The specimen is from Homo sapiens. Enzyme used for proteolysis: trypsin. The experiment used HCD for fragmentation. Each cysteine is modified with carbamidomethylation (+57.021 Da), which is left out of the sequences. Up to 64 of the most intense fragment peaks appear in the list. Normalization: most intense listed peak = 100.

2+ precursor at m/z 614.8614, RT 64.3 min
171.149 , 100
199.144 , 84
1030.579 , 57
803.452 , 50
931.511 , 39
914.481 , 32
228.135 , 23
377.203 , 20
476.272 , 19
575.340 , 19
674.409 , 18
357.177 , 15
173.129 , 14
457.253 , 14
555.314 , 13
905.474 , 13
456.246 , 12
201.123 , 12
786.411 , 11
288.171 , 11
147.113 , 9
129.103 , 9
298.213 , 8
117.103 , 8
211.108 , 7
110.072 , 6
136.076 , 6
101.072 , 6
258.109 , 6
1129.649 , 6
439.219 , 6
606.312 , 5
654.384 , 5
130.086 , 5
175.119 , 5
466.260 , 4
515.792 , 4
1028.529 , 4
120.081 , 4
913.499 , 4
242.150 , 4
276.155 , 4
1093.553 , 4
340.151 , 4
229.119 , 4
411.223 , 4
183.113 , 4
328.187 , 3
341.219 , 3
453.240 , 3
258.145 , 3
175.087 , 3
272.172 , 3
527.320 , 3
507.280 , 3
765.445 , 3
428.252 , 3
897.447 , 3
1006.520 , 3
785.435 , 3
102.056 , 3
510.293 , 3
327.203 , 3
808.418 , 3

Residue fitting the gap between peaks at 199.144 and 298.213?
A difference of 99.069 is observed; it matches valine (V), residue mass 99.068.

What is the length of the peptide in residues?
Its length is 11 residues.

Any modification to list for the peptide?
Yes. On the peptide: deamidation on Q10.

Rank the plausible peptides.
VVVQEVVVTQ(deam)K
Estimated probability: 0.99
Next best: none close

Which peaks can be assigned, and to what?
101.072: imm(Q), 102.056: imm(E), 129.103: y1-H2O, 130.086: y1-NH3, 147.113: y1, 171.149: a2, 199.144: b2, 211.108: int(EV-H2O), 228.135: int(VQ), 229.119: int(EV), 258.109: int(QE), 258.145: y2-H2O, 276.155: y2, 288.171: y5 2+, 298.213: b3, 327.203: int(VVQ), 328.187: int(EVV), 357.177: int(VQE), 377.203: y3, 456.246: int(VVQE), 457.253: y8-H2O 2+, 466.260: y8 2+, 476.272: y4, 507.280: y9-NH3 2+, 515.792: y9 2+, 555.314: b5, 575.340: y5, 654.384: b6, 674.409: y6, 785.435: y7-H2O, 803.452: y7, 913.499: y8-H2O, 914.481: y8-NH3, 931.511: y8, 1030.579: y9, 1129.649: y10
Further peaks fit a co-eluting peptide: SIEASVDVSPPK/2 at m/z 614.83, with 201.123: b2, 341.219: y3, 428.252: y4, 527.320: y5, 1028.529: y10